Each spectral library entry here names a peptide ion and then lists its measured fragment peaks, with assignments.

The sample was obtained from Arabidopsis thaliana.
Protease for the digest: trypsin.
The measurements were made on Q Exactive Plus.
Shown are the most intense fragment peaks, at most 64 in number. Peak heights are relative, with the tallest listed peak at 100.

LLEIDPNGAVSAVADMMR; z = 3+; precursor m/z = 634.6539
	132.081/5%
	133.086/5%
	136.076/25%
	143.118/9% AV-CO internal
	158.092/4% y1-NH3
	159.076/11% SA internal
	159.091/24%
	169.097/6%
	171.112/7% AV internal
	175.118/24% y1
	184.108/5% PN-CO internal
	195.944/4%
	197.128/7%
	199.180/43% a2
	201.123/4%
	212.102/13% PN internal
	215.139/5% LE-CO internal
	225.102/4%
	227.175/37% b2
	233.164/9%
	235.108/4%
	240.133/5% AVS-H2O internal
	243.134/9% LE internal
	247.108/4%
	258.144/6% AVS internal
	269.123/8% PNG internal
	289.132/7% y2-NH3
	295.138/5%
	306.159/4% y2
	323.135/6%
	340.157/12%
	356.216/19% b3
	358.164/4%
	373.657/4%
	392.155/4%
	426.727/9%
	437.198/38% y3
	439.232/5% PNGAV internal
	453.242/5%
	455.191/6%
	469.301/7% b4
	471.246/5% LEID internal
	552.226/35% y4
	562.368/5%
	566.317/4% b5-H2O
	568.279/4%
	584.326/15% b5
	599.243/5%
	623.264/76% y5
	681.366/7%
	722.331/58% y6
	793.365/36% y7
	810.390/12%
	852.439/26% b8
	862.389/5% y8-H2O
	880.401/100% y8
	905.470/7% b9-H2O
	923.482/25% b9
	979.468/24% y9
	981.466/4%
	1050.519/6%
	1091.565/5% b11-H2O
	1221.591/4%
	1635.783/4%
How sure: 0.99

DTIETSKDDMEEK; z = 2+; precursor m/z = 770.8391
	125.269/11%
	129.102/17% y1-H2O
	129.717/13%
	147.113/21% y1
	154.713/12%
	175.118/13%
	217.082/19% b2
	243.133/12% IE internal
	258.144/16% y2-H2O
	276.155/13% y2
	312.155/27% b3-H2O
	356.825/12%
	432.209/15% TSKD internal
	459.207/13% b4
	465.101/16%
	536.235/14% y4
	590.322/14%
	599.351/100%
	981.403/25% y8
	1045.395/15%
	1082.459/33% y9
	1211.517/21% y10
	1212.490/17%
	1511.902/14%
How sure: 0.99

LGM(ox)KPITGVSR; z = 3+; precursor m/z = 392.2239
	84.045/5%
	84.081/30% imm K-NH3
	86.097/100% imm L/I
	88.040/2%
	102.055/5%
	110.072/7%
	112.087/2% imm R-NH3
	115.087/2%
	120.081/37%
	124.040/7%
	129.103/69%
	130.050/3%
	130.087/6%
	136.076/9%
	143.118/4% a2
	147.113/9%
	149.024/13%
	157.134/2%
	158.092/3% y1-NH3
	167.034/2%
	171.113/5% b2
	175.072/6%
	175.119/8% y1
	183.149/4%
	185.165/3%
	188.038/5%
	192.102/3%
	205.064/7% GM(ox) internal
	207.113/3%
	212.140/4%
	216.135/2%
	234.124/2%
	245.125/5% y2-NH3
	247.145/4%
	251.138/3%
	262.152/8% y2
	269.161/4%
	270.648/2%
	276.136/4% M(ox)K internal
	282.697/3%
	310.177/3%
	314.696/7%
	327.129/2%
	333.193/2%
	361.219/4% y3
	365.217/3% y7++
	383.198/2%
	412.717/3%
	418.241/24% y4
	429.265/6% y8++
	446.274/10%
	499.296/5% y10-CH4SO++
	515.302/6%
	519.289/22% y5
	522.268/14%
	531.288/10% y10++
	562.331/2%
	572.381/3%
	632.374/4% y6
	636.295/4%
	656.377/2% b6
	711.414/3% y7-H2O
	729.426/48% y7
	857.518/3% y8
How sure: 0.99

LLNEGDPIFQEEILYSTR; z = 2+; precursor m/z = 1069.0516
	147.113/4%
	159.092/6%
	175.119/7% y1
	183.149/8% PI-CO internal
	199.181/18% a2
	204.135/3%
	211.144/7% PI internal
	216.098/6% NE-CO internal
	226.083/6% NE-H2O internal
	227.175/16% b2
	228.134/6% LN internal
	244.092/22% NE internal
	276.167/4% y2
	284.088/4%
	301.115/6% NEG internal
	333.185/6%
	341.218/17% b3
	348.118/10%
	357.176/5% LNE internal
	363.198/25% y3
	385.171/5%
	391.160/6%
	399.113/7%
	404.231/5%
	416.141/27% NEGD internal
	442.266/3% a4
	470.261/7% b4
	512.204/4%
	526.262/23% y4
	529.227/7%
	597.293/3%
	604.349/4%
	625.279/7% b6-NH3
	639.347/22% y5
	642.309/11% b6
	722.336/4% b7-NH3
	744.354/4% PIFQEE internal
	748.394/10% y12++
	752.433/12% y6
	847.445/4%
	848.446/5%
	850.925/7%
	852.453/5% b8
	859.935/4%
	881.472/12% y7
	1010.513/16% y8
	1121.571/4%
	1138.573/24% y9
	1190.643/3%
	1285.643/51% y10
	1334.684/4%
	1398.736/6% y11
	1399.722/5%
	1449.714/4%
	1495.779/100% y12
	1532.756/4%
	1610.813/10% y13
	1667.833/24% y14
	1700.853/6%
	1718.869/6%
	1719.845/4%
	1796.870/7% y15
	1910.904/5% y16
	1911.918/7% y16 isotope
How sure: 0.90

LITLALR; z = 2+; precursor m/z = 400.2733
	69.071/2%
	70.066/6%
	72.081/6%
	74.061/2% imm T
	84.045/5%
	84.081/11%
	86.097/100% imm L/I
	102.055/6%
	110.071/2%
	112.087/1% imm R-NH3
	116.071/2%
	120.081/40%
	129.102/7%
	130.050/6%
	130.086/1%
	132.102/11%
	136.075/3%
	147.113/1%
	148.060/15%
	158.092/1% y1-NH3
	166.086/6%
	175.119/7% y1
	185.129/1% LA internal
	185.165/6%
	187.144/3% IT-CO internal
	199.180/36% a2
	201.123/2%
	207.112/9%
	213.160/1%
	215.138/4% IT internal
	227.175/6% b2
	229.117/1%
	235.107/5%
	245.185/1%
	253.118/5%
	260.197/2%
	271.176/2% y2-NH3
	286.177/2% TLA internal
	288.203/1% y2
	289.669/4%
	295.129/2%
	310.212/1% b3-H2O
	312.179/1%
	328.222/2% b3
	342.214/1% y3-NH3
	357.215/1%
	359.239/4% y3
	385.209/2%
	391.199/2%
	418.996/1%
	472.323/6% y4
	493.245/2%
	504.283/2%
	529.344/1%
	537.313/4%
	555.322/7%
	556.332/1%
	573.371/38% y5
	583.354/1%
	587.413/3%
	640.411/5%
	651.339/1%
	668.414/2%
	686.457/2% y6
How sure: 0.99